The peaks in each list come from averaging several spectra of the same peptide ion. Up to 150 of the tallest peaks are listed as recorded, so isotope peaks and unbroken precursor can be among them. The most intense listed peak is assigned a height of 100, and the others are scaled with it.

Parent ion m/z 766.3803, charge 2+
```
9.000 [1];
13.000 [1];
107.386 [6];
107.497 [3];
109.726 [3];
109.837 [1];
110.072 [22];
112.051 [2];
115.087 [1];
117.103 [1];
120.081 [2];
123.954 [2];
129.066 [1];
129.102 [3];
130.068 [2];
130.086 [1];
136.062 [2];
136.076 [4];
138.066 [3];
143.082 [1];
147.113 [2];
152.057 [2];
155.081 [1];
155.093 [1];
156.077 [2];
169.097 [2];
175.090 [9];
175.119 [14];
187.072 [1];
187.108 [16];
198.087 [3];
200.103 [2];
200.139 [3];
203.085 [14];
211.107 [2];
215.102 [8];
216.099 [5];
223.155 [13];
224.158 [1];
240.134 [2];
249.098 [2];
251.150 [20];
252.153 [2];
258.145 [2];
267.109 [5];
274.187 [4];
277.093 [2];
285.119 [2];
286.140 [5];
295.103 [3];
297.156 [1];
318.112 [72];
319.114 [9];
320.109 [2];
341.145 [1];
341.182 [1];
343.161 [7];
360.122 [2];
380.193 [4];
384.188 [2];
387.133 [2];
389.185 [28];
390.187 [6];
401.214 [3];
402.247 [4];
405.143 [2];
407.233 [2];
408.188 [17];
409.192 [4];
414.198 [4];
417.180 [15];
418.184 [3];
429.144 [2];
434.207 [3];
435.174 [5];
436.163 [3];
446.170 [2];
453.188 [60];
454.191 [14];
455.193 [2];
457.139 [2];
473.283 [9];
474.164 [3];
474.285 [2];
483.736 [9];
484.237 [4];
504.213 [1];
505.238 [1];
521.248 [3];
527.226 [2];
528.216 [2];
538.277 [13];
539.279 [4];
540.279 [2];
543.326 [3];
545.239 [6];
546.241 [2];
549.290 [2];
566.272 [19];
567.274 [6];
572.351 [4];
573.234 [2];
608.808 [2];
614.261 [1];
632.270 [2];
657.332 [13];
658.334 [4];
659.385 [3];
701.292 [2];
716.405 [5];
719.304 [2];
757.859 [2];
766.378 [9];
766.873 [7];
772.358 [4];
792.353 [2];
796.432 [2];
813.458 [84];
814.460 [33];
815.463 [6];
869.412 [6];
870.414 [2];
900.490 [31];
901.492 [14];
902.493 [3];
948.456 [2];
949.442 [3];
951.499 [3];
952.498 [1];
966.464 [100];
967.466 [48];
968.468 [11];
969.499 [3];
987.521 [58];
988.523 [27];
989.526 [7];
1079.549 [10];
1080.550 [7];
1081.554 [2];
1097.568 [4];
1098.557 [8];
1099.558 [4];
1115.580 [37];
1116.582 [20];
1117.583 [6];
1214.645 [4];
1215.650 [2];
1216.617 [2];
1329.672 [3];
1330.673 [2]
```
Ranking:
  MADVQSSPGSVAQVR	confident
Monoisotopic mass: 1530.7460 Da; Intensity explained: 54%; Source protein: DNA repair protein RadA (radA, P24554); Residues the ladder does not order: M1-A2
Ions assigned: 155.081 -> internal PG | 169.097 -> internal SV-H2O | 175.090 -> a2+ | 175.119 -> y1+ | 187.072 -> internal AD | 187.108 -> internal SV | 198.087 -> internal QS-H2O | 200.103 -> internal AQ | 203.085 -> b2+ | 215.102 -> internal DV | 216.099 -> internal QS | 240.134 -> internal SVA-H2O | 258.145 -> internal SVA | 274.187 -> y2+ | 286.140 -> internal ADV | 318.112 -> b3+ | 319.114 -> b3+ M+1 | 341.182 -> internal PGSV | 343.161 -> internal DVQ | 389.185 -> a4+ | 390.187 -> a4+ M+1 | 402.247 -> y3+ | 407.233 -> y8++ | 414.198 -> internal ADVQ | 417.180 -> b4+ | 418.184 -> b4+ M+1 | 473.283 -> y4+ | 474.285 -> y4+ M+1 | 527.226 -> b5-H2O+ | 528.216 -> b5-NH3+ | 540.279 -> internal PGSVAQ | 545.239 -> b5+ | 546.241 -> b5+ M+1 | 549.290 -> y11-H2O++ | 572.351 -> y5+ | 614.261 -> b6-H2O+ | 632.270 -> b6+ | 659.385 -> y6+ | 701.292 -> b7-H2O+ | 716.405 -> y7+ | 719.304 -> b7+ | 766.378 -> p++ | 766.873 -> p++ M+1 | 796.432 -> y8-NH3+ | 813.458 -> y8+ | 814.460 -> y8+ M+1 | 815.463 -> y8+ M+2 | 900.490 -> y9+ | 901.492 -> y9+ M+1 | 902.493 -> y9+ M+2 | 987.521 -> y10+ | 988.523 -> y10+ M+1 | 989.526 -> y10+ M+2 | 1097.568 -> y11-H2O+ | 1098.557 -> y11-NH3+ | 1099.558 -> y11-NH3+ M+1 | 1115.580 -> y11+ | 1116.582 -> y11+ M+1 | 1117.583 -> y11+ M+2 | 1214.645 -> y12+ | 1215.650 -> y12+ M+1 | 1329.672 -> y13+ | 1330.673 -> y13+ M+1

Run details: The sample derives from Escherichia coli. The method of fragmentation was HCD.